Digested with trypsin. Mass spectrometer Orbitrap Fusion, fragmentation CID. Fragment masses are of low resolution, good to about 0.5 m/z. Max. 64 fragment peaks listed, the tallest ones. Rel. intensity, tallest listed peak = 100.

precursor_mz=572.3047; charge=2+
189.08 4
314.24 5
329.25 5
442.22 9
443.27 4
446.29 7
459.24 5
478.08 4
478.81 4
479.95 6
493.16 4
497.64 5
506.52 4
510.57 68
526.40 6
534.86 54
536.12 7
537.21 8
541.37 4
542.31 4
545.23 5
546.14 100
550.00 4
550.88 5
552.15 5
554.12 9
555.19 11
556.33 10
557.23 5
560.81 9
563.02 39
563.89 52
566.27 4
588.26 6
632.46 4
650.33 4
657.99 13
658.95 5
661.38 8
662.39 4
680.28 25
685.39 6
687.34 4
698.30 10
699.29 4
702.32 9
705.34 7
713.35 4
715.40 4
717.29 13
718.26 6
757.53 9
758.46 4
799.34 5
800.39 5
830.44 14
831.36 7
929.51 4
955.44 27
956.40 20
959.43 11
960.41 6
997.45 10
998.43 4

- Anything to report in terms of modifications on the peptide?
  None.

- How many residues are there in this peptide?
  11 residues.

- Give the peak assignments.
  189.08 [y2+ +LG] | 446.29 [y5+ +TGV] | 702.32 [y7+ +QQ] | 329.25 [b3+ +AQE] | 442.22 [b4+ +L] | 698.30 [b6+ +QQ] | 799.34 [b7+ +T] | 955.44 [b9+ +GV] | 685.39 [y7-NH3+] | 552.15 [b5-H2O+] | 680.28 [b6-H2O+] | 563.02 [precursor-H2O++] | 699.29 [b6+ isotope] | 956.40 [b9+ isotope]

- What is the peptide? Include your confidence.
  AQELQQTGVLG (99%)